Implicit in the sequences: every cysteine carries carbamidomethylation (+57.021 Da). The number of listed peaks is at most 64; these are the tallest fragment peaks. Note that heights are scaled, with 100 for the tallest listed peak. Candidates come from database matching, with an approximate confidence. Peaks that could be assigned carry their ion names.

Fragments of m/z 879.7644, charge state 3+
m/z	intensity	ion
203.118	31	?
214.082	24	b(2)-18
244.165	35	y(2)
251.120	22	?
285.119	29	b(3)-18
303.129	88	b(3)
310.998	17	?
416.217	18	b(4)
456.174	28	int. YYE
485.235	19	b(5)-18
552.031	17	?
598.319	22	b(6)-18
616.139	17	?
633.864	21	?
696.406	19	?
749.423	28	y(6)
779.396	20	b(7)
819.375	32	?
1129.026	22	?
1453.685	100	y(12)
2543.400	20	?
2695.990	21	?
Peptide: [Carbamyl]-STAISLYYELPESDFEYITQPK (about even, 40%) / none of these (about even, 60%)
Neutral mass: 2636.271 Da

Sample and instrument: Species: Nematostella vectensis. Proteolysis: trypsin. Instrument: Q Exactive (fragmentation by HCD).